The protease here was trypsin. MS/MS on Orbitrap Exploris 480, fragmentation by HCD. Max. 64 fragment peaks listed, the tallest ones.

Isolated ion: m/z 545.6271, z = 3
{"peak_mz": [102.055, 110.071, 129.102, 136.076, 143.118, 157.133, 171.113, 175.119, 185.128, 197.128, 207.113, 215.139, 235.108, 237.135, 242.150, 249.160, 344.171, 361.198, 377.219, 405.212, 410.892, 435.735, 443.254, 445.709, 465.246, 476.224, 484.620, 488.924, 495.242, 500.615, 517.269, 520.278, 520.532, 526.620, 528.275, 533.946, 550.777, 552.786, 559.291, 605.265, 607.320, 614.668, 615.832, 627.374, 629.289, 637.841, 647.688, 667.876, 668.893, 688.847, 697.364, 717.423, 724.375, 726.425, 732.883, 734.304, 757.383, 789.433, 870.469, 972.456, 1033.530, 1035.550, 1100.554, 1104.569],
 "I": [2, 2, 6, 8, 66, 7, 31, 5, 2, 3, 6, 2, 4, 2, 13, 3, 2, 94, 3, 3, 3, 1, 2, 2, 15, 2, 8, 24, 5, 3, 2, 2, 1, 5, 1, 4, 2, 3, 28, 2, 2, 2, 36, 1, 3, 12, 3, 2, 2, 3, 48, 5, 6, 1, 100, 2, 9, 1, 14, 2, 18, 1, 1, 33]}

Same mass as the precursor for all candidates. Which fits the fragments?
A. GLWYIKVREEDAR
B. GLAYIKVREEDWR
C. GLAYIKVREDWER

B, sequence GLAYIKVREEDWR. Per candidate, the matched b and y ions number 5 for A, 15 for B and 13 for C.

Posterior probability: 0.99
Annotated peaks:
175.119 → y1
361.198 → y2
476.224 → y3
605.265 → y4
734.304 → y5
445.709 → y6^2+
495.242 → y7^2+
559.291 → y8^2+
615.832 → y9^2+
697.364 → y10^2+
465.246 → y10^3+
732.883 → y11^2+
488.924 → y11^3+
526.620 → y12^3+
171.113 → b2
242.150 → b3
405.212 → b4
637.841 → b11^2+
344.171 → y2-NH3
972.456 → y7-NH3
1100.554 → y8-NH3
550.777 → y8-NH3^2+
607.320 → y9-NH3^2+
688.847 → y10-NH3^2+
724.375 → y11-NH3^2+
143.118 → a2
377.219 → a4
157.133 → int LA-CO
185.128 → int LA
207.113 → int AY-CO
235.108 → int AY
102.055 → Imm-E
136.076 → Imm-Y